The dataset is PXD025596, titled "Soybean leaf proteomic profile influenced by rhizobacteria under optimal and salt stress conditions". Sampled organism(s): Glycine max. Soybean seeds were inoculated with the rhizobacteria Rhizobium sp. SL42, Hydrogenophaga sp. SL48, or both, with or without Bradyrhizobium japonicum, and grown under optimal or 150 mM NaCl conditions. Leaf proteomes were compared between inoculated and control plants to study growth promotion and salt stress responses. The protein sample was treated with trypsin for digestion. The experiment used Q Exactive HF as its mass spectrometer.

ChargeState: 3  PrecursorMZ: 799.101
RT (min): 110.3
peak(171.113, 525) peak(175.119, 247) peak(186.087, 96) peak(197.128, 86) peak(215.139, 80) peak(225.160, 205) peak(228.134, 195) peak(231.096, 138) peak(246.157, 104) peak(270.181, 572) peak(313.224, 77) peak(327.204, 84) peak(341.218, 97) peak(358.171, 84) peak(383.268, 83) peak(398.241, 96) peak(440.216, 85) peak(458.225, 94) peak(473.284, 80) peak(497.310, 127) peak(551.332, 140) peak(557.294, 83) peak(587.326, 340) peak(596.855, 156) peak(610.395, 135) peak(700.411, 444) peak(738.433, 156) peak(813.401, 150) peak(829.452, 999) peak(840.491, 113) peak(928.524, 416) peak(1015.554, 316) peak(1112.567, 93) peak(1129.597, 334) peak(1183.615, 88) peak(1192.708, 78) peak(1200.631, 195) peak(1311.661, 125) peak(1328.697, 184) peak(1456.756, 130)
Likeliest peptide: VAVLGGITEVQGAANSVEINNLAR (confident)
Mods: none
Calculated mass: 2394.2867 Da
Matched intensity: 83%
Cleavages seen: 18 of 23
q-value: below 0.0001
Observed mass: 2394.281 Da
Peak assignments: 175.119: y1 | 246.157: y2 | 473.284: y4 | 587.326: y5 | 700.411: y6 | 829.452: y7 | 928.524: y8 | 1015.554: y9 | 1129.597: y10 | 1200.631: y11 | 1328.697: y13 | 1456.756: y14 | 171.113: b2 | 270.181: b3 | 383.268: b4 | 497.310: b6 | 610.395: b7 | 840.491: b9 | 1112.567: y10-NH3 | 1183.615: y11-NH3 | 1311.661: y13-NH3 | 186.087: QG internal | 197.128: IT-H2O internal | 215.139: IT internal | 228.134: VQ internal | 231.096: TE internal | 327.204: VLGG internal | 341.218: AVLG internal | 458.225: TEVQ internal